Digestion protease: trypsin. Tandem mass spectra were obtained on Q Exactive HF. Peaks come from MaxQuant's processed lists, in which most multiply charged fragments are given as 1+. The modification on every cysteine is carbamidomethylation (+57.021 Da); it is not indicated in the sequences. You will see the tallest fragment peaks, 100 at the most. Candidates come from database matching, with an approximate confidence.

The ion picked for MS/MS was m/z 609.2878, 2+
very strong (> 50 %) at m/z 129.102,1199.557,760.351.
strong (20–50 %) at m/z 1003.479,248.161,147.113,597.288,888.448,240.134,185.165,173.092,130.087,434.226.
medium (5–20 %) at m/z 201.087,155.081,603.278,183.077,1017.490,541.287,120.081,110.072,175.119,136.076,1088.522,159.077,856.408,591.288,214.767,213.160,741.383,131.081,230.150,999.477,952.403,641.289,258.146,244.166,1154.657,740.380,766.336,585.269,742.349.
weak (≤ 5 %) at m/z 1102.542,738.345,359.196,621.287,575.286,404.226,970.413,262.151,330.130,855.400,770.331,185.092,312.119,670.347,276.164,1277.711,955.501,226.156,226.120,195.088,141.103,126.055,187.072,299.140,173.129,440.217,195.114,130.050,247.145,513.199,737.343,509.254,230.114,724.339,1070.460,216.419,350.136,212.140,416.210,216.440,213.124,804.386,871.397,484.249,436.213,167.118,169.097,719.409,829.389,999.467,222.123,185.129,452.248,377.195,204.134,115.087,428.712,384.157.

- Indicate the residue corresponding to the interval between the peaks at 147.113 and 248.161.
  The distance between the peaks is 101.048, which fits the residue mass of threonine (T), 101.048.

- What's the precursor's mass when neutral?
  Neutral mass: 1216.561 Da; formula: (m/z − 1.00728) × 2.

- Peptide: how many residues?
  Residues: 10.

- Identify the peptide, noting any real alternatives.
  1) EAEKYYGETK (99%)

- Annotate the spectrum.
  {"129.102": "y1-H2O", "130.087": "y1-NH3", "136.076": "imm Y", "147.113": "y1", "159.077": "GE-CO internal", "173.092": "a2", "183.077": "b2-H2O", "187.072": "GE internal", "201.087": "b2", "230.150": "y2-H2O", "240.134": "EK-H2O internal", "248.161": "y2", "258.146": "EK internal", "312.119": "b3-H2O", "330.130": "b3", "350.136": "YGE internal", "359.196": "y3-H2O", "384.157": "YYG internal", "416.210": "y4-H2O", "434.226": "y4", "436.213": "y7-NH3++", "440.217": "b4-H2O", "513.199": "YYGE internal", "597.288": "y5", "603.278": "b5-H2O", "621.287": "b5", "760.351": "y6", "766.336": "b6-H2O", "888.448": "y7", "952.403": "b8-H2O", "970.413": "b8", "999.477": "y8-H2O", "1017.490": "y8", "1088.522": "y9"}